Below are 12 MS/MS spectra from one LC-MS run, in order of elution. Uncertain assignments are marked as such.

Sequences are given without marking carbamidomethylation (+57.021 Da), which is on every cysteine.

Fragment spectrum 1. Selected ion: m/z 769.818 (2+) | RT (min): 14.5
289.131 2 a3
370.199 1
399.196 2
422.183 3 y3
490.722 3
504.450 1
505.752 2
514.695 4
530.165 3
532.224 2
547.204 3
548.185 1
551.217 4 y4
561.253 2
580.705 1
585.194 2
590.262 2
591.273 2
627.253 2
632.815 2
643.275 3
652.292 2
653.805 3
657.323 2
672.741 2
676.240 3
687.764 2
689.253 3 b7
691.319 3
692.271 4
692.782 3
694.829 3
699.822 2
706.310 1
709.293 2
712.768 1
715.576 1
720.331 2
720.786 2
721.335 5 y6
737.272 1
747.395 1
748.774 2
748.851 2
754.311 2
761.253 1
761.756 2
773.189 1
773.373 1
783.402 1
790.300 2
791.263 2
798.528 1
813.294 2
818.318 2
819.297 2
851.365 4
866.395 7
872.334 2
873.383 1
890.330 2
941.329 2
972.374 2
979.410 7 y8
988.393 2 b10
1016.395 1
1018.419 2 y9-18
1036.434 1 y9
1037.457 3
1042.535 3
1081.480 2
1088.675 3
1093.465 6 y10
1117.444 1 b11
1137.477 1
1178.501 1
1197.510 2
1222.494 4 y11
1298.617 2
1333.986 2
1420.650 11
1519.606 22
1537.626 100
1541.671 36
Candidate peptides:
#1 VGCEGGEEGLECSR 90%
PTMs: only the fixed ones | Intensity explained: 12% | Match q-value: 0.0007

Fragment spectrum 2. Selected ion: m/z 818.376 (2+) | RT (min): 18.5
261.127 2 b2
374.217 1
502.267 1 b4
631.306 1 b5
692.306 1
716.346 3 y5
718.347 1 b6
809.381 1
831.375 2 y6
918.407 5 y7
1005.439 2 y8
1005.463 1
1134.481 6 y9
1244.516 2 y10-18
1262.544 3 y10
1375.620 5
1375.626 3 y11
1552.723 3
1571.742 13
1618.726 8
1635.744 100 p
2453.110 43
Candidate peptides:
#1 M[+15.9949]ILQESSDQEFHR 99%
PTMs: oxidation on M1 | Intensity explained: 63% | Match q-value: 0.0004

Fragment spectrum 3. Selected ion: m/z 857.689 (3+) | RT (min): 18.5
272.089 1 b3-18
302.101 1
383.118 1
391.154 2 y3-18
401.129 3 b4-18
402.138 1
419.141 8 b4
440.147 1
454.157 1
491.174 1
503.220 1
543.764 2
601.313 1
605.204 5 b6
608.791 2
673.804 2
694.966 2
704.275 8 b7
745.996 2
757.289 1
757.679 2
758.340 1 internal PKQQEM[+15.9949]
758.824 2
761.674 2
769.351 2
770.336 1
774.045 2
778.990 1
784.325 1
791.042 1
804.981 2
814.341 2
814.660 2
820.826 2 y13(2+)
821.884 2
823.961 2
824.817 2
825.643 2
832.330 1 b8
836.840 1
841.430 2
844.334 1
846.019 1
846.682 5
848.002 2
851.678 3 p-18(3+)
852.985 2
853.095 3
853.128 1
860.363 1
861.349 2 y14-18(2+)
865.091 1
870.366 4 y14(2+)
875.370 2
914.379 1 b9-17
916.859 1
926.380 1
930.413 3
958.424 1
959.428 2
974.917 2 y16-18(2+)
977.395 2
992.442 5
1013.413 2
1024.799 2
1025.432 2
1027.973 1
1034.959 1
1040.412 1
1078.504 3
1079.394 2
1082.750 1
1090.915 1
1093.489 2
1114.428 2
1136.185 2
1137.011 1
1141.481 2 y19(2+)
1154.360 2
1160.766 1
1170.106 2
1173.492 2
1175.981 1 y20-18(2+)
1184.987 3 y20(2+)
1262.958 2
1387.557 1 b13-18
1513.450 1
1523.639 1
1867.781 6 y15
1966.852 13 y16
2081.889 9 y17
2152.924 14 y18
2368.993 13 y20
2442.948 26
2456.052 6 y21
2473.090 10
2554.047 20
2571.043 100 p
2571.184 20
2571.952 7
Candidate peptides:
#1 DSSEADVQVSEEEPKQQEM[+15.9949]DM[+15.9949]K 90%
PTMs: oxidation on M19 and oxidation on M21 | Intensity explained: 51% | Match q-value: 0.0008

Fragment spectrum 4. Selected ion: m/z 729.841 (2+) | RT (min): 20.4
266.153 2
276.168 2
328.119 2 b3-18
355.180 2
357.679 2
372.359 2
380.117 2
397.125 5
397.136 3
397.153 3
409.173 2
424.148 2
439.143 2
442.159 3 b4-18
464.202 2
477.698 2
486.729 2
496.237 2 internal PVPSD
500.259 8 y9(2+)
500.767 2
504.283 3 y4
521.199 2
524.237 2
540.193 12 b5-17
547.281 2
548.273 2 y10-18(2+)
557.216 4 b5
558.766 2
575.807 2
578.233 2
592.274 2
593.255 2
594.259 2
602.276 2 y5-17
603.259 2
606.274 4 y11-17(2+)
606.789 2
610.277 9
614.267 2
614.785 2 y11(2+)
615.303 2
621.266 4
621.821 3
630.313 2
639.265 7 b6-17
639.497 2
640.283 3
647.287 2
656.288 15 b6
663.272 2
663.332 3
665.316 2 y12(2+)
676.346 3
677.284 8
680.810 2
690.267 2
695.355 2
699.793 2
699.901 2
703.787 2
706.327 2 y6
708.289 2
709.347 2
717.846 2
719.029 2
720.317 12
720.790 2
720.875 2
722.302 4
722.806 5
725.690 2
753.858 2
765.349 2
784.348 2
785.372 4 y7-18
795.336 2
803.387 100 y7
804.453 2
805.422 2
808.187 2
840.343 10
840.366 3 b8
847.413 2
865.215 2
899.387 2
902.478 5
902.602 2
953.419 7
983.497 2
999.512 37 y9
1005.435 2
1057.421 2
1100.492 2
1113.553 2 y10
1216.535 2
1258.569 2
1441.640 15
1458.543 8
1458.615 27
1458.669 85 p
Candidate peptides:
#1 ETDNPVPSDTIDR 99%
PTMs: none | Intensity explained: 55% | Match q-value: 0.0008

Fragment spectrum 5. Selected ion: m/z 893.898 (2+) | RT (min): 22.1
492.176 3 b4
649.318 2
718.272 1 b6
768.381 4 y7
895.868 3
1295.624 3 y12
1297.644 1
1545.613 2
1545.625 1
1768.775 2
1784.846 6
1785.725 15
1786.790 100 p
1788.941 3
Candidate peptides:
#1 TTCEPEGPFPCGHLGK 60%

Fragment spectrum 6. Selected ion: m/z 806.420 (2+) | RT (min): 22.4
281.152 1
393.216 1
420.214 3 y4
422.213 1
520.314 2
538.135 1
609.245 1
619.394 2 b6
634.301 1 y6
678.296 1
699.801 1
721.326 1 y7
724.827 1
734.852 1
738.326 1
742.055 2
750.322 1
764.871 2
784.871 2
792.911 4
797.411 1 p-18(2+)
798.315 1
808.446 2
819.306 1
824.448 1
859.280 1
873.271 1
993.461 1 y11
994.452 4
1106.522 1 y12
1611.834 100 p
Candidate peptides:
#1 HVVGILGGSASDVSEGK 90%
PTMs: none | Intensity explained: 76% | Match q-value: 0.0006

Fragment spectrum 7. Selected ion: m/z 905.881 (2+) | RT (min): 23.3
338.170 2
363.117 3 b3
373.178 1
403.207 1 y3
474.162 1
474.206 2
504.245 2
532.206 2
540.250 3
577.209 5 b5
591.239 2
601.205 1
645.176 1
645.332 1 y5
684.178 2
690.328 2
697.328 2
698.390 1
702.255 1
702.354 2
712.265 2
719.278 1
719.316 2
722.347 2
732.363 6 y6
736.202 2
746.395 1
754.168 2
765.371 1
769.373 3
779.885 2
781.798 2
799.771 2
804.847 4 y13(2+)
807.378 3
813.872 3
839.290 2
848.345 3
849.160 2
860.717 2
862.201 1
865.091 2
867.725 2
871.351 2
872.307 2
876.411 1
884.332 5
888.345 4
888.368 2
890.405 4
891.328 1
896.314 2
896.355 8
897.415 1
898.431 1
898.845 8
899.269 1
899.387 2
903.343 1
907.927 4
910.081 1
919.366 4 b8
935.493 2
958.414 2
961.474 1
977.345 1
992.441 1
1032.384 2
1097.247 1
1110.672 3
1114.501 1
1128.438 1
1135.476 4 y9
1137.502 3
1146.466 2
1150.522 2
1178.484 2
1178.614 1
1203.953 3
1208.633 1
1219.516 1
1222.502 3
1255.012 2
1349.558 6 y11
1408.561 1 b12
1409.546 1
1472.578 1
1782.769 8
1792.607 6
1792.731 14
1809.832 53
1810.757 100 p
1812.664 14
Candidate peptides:
#1 MACVDVNECSELNNR 90%
PTMs: only the fixed ones | Intensity explained: 35% | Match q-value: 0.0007

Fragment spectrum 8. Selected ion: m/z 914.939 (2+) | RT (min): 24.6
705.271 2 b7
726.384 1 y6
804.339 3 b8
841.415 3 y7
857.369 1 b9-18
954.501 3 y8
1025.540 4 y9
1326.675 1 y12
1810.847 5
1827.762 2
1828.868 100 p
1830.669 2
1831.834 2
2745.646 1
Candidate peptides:
#1 GTTDQSDVAIDDVSLHR 90%
PTMs: none | Intensity explained: 91% | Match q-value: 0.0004

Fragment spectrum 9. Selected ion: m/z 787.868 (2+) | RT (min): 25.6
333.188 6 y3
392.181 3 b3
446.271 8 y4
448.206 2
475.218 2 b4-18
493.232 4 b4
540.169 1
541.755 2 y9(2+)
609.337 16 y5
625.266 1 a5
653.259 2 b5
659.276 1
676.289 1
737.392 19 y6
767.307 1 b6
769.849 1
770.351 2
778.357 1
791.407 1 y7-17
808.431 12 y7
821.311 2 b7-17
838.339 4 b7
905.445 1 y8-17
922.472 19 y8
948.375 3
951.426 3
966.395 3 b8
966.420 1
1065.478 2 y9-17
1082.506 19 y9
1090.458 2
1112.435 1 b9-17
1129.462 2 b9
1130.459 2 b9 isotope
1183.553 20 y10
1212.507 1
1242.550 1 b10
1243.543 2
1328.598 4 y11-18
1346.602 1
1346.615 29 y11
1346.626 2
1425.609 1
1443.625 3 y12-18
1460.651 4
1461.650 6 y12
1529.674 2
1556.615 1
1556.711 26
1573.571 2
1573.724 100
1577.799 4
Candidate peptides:
#1 IDYTCNAQYLSAR 99%
PTMs: only the fixed ones | Intensity explained: 54% | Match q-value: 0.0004

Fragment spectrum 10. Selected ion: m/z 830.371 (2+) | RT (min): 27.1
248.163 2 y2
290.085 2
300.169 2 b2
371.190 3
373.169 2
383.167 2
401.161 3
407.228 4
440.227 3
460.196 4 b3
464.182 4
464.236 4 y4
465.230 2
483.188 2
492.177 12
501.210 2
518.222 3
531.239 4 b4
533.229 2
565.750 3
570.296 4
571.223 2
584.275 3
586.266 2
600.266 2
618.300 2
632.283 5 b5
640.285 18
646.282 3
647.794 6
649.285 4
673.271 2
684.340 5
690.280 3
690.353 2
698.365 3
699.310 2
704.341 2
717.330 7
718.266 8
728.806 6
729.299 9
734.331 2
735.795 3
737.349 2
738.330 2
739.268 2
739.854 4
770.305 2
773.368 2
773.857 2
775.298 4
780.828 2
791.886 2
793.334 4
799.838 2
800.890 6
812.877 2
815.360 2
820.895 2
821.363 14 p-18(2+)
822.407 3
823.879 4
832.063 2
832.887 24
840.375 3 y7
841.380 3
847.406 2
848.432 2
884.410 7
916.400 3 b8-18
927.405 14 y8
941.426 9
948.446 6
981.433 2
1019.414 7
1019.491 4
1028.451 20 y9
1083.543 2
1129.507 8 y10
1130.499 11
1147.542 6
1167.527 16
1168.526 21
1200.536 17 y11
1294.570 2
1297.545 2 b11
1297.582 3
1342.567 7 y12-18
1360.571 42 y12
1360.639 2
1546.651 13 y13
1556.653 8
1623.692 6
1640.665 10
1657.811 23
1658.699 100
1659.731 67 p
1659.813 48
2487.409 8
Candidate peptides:
#1 LWCATTSNFDTDTK 99%
PTMs: only the fixed ones | Intensity explained: 30% | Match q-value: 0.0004

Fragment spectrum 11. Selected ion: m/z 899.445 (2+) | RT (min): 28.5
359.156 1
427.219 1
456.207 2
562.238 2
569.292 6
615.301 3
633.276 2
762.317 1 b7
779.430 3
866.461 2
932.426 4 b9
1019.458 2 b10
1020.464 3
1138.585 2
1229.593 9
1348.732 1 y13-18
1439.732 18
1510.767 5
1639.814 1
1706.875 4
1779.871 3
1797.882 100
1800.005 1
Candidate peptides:
#1 DNTTGSWLGSAATFLTR 60%

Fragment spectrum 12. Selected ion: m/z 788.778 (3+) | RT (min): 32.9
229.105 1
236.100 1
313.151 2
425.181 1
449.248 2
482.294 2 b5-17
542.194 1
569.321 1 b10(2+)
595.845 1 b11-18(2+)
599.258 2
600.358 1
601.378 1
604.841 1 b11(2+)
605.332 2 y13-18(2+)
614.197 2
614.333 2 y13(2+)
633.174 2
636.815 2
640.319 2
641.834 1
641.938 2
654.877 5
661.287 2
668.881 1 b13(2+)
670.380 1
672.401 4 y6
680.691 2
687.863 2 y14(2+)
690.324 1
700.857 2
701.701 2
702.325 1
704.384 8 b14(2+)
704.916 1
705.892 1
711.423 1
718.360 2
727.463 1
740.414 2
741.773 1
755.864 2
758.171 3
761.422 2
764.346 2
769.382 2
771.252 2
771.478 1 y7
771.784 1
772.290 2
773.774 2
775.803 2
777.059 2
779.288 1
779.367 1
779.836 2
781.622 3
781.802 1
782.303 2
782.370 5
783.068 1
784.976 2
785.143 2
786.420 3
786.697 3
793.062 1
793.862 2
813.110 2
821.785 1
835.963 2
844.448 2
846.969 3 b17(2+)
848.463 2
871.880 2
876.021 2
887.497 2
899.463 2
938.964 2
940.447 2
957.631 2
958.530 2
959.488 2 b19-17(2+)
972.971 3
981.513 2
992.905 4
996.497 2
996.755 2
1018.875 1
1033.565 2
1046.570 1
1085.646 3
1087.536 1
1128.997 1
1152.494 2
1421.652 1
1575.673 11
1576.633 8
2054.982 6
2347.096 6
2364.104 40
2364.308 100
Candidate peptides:
#1 TVVAKARTYFAGAAADVLEVGVR 90%
PTMs: none | Intensity explained: 9% | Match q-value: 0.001

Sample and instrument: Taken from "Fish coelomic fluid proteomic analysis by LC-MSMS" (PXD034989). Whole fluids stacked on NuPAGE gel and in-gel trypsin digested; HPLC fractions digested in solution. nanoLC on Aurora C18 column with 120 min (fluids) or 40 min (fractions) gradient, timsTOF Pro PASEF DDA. Experimental condition: organism: Oncorhynchus mykiss. Protease for the digest: trypsin. Data acquired on timsTOF Pro.